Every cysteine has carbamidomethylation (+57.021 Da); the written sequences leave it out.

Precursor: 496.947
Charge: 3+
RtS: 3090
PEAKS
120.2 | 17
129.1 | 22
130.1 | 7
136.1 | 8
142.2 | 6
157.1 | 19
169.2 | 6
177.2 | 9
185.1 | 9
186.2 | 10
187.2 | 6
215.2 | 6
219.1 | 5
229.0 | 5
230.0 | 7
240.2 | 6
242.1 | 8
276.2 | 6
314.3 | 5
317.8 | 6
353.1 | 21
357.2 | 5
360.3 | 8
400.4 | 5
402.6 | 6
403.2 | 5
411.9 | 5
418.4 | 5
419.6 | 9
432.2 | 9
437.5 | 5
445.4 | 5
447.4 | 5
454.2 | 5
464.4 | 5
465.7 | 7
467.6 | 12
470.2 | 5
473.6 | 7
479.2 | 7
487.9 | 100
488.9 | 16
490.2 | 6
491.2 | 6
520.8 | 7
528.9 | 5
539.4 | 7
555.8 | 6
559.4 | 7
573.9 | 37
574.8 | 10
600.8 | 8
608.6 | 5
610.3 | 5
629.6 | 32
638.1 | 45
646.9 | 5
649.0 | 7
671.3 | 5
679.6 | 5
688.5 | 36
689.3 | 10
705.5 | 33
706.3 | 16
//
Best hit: ITQGLLQEFGARR
P(correct): 0.99
Alternative assignments: -
Modified residues: none
Bond coverage: 4 of 12
Precursor neutral mass: 1487.819 Da
Order not shown by the fragments: G4-L6, Q7-R13
Assignments:
120.2	Imm-F
157.1	y1-18
215.2	b2
432.2	y7^2+
573.9	y10^2+
638.1	y11^2+
688.5	y12^2+

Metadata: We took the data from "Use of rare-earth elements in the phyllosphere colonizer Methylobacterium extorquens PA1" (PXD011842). Sample: Methylorubrum extorquens PA1. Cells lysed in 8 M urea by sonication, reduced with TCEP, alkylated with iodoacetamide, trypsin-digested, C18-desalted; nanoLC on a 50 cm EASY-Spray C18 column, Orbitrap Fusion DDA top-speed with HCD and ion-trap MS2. Sample conditions: strain: PA1; material: bacterial cells; setting: in planta (Arabidopsis thaliana phyllosphere). The peptides result from digestion with trypsin. The peptide ions were fragmented by HCD; the mass spectrometer was Orbitrap Fusion. Fragments were measured at unit resolution, so match them within 0.5 m/z.